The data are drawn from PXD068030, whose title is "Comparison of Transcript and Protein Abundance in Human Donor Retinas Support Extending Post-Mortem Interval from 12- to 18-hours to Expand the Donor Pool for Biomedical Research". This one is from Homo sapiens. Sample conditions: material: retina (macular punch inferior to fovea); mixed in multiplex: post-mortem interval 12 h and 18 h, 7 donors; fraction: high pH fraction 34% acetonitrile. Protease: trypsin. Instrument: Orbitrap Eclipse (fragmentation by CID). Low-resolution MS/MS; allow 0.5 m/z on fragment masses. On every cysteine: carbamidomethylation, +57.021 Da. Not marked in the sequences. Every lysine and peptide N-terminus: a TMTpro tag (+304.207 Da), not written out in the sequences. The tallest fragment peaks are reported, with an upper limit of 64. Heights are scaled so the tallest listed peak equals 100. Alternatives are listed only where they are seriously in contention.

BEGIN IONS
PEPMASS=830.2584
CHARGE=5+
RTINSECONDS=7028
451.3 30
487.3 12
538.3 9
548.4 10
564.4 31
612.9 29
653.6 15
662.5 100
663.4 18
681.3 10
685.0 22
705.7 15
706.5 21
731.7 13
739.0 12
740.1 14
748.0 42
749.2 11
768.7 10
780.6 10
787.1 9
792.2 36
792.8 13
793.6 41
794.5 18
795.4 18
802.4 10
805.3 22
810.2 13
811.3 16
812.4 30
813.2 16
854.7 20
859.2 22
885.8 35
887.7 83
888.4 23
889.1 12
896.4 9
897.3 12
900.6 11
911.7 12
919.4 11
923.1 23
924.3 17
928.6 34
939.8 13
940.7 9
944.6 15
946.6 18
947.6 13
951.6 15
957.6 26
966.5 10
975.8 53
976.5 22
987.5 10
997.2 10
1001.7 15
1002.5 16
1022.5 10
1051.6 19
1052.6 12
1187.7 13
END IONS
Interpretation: ASFANEDGQVSPGSLLLAGAIAGMPAASLVTPADVIK [0.90]
Modified residues: only the fixed ones
Formula: C172[13C]14H306N42[15N]4O57S
Calculated monoisotopic mass: 4146.2532 Da
Error: +0.6 ppm
Backbone bonds with an ion: 7 of 36
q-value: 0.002
Protein's organism: Homo sapiens
Neutral mass: 4146.256 Da
Identified fragments: 662.5: b10^2; 887.7: y15^2; 793.6: y13^2; 564.4: y2; 451.3: y1; 946.6: y6; 1187.7: b22^2; 947.6: y6 13C; 681.3: b4; 1022.5: b7-NH3 or b18-H2O^2